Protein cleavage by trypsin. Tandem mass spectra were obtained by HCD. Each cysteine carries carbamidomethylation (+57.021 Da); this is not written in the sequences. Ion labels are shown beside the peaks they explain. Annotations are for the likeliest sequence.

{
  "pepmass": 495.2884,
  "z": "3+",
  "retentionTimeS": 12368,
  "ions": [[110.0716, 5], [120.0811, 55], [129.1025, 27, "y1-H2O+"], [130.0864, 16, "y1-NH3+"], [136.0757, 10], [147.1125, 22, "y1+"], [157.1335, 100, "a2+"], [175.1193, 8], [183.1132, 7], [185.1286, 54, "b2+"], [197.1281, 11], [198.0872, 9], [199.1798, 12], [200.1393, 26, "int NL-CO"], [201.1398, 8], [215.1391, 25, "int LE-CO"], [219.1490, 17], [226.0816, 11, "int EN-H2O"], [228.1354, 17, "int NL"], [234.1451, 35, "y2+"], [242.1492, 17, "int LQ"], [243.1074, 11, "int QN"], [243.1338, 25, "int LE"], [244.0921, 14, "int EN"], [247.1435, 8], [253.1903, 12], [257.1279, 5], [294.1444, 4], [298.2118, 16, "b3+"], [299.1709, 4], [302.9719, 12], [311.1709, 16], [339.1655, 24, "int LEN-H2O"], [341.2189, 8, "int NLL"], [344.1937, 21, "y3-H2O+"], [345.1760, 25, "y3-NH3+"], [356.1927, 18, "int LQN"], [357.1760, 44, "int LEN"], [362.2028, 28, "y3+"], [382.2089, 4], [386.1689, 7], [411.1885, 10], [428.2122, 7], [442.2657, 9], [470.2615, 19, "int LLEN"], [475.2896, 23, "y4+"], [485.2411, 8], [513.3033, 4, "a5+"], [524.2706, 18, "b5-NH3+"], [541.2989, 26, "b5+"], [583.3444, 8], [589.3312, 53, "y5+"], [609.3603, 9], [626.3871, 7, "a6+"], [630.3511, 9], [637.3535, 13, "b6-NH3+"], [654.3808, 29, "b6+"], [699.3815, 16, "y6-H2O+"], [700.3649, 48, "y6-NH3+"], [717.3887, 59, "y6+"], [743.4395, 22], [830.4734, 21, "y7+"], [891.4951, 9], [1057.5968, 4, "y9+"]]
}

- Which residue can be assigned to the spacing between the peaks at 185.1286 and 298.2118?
  Measured gap 113.0832 versus residue mass 113.0841: a match to leucine or isoleucine (L/I).

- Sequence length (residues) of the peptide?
  Residues: 13.

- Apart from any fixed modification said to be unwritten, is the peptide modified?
  No, nothing to report.

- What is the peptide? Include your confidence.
  * ALLENLLQNIQSK (0.99)

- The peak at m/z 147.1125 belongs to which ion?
  mz=147.1125; ion=y1+; description=the last residue (K), charge 1+

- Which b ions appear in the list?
  b2, b3, b5 and b6.

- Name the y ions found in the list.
  y1, y2, y3, y4, y5, y6, y7 and y9.